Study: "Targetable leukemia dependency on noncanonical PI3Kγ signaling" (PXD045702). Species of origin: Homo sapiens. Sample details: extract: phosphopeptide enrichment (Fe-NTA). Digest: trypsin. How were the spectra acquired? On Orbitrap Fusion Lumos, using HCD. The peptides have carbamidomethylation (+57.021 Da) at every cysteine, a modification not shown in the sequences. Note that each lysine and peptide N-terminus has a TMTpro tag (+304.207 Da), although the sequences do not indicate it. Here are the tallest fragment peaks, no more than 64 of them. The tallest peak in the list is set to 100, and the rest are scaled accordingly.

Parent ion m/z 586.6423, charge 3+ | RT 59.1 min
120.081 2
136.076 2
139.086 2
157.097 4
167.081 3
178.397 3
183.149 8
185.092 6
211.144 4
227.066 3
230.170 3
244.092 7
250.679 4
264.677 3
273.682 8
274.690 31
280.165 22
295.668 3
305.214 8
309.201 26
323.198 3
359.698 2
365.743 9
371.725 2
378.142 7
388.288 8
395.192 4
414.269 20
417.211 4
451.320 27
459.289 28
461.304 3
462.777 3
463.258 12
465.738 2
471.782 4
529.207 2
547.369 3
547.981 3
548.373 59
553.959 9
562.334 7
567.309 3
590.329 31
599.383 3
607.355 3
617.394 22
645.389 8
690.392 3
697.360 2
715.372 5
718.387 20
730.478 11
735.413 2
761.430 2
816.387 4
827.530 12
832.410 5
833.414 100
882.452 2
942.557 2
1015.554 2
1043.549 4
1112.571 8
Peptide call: PGMQDPLS(+79.97)PK
Match probability: 0.99
Modified residues: phosphorylation on S8
Elemental formula: C62[13C]14H127N14[15N]4O24PS
Theoretical neutral mass: 1756.9080 Da
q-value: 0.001
Peak assignments: 183.15 -> int(PL-CO), 211.14 -> int(PL), 244.09 -> int(QD), 274.69 -> y2++, 305.21 -> cleaved tag, 309.20 -> y3-H3PO4++, 365.74 -> y4-H3PO4++, 378.14 -> int(PLS(+79.97)), 414.27 -> y5-H3PO4++, 451.32 -> y1, 459.29 -> b2, 463.26 -> y5++, 471.78 -> y6-H3PO4++, 548.37 -> y2, 562.33 -> a3, 590.33 -> b3, 617.39 -> y3-H3PO4, 690.39 -> a4, 697.36 -> y3-H2O, 715.37 -> y3, 718.39 -> b4, 730.48 -> y4-H3PO4, 816.39 -> b5-NH3, 827.53 -> y5-H3PO4, 833.41 -> b5, 942.56 -> y6-H3PO4, 1015.55 -> a7, 1043.55 -> b7, 1112.57 -> b8-H3PO4